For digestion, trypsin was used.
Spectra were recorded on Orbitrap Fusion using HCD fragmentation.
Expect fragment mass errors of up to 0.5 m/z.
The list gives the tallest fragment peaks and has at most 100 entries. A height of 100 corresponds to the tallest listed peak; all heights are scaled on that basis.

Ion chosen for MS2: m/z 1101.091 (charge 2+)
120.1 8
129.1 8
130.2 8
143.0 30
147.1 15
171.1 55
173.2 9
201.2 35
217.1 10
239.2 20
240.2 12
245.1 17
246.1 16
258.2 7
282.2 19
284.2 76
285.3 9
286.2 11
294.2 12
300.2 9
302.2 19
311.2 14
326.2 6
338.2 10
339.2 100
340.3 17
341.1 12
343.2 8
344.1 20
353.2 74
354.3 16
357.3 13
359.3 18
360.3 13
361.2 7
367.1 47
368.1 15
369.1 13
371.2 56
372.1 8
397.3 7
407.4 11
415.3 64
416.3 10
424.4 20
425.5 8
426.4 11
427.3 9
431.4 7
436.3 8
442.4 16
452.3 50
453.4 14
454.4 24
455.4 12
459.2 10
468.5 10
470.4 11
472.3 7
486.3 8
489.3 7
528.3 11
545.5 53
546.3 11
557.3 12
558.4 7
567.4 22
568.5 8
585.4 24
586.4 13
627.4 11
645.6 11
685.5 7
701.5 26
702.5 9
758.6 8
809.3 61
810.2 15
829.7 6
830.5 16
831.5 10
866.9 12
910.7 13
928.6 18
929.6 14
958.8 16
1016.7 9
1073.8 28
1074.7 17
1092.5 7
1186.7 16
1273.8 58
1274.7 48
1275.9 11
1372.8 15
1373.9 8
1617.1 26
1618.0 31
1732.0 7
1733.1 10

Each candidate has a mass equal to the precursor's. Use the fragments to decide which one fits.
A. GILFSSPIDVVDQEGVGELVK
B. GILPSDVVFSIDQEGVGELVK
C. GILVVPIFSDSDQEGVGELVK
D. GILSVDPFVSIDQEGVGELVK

Answer: D
The number of matched b and y ions is 13 for A, 16 for B, 11 for C and 22 for D.

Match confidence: 99%
Ions assigned: y1 = 147.1, y3 = 359.3, y5 = 545.5, y7 = 701.5, y8 = 830.5, y9 = 958.8, y10 = 1073.8, y11 = 1186.7, y12 = 1273.8, y13 = 1372.8, y15 = 1617.1, y15 2+ = 809.3, y16 = 1732.0, y16 2+ = 866.9, b2 = 171.1, b3 = 284.2, b4 = 371.2, b5 = 470.4, b6 = 585.4, b8 = 829.7, b9 = 928.6, y1-H2O = 129.1, y6-NH3 = 627.4, b4-H2O = 353.2, b5-H2O = 452.3, b6-H2O = 567.4, b9-H2O = 910.7, a2 = 143.0, a4 = 343.2, a5 = 442.4, a6 = 557.3, y5-NH3 or y10-H2O 2+ = 528.3, immonium F = 120.1, b4-H2O isotope = 354.3, b4 isotope = 372.1, b5-H2O isotope = 453.4, y5 isotope = 546.3, b6-H2O isotope = 568.5, y7 isotope = 702.5, y8 isotope = 831.5, y10 isotope = 1074.7, y12 isotope = 1274.7, y13 isotope = 1373.9, y15 isotope = 1618.0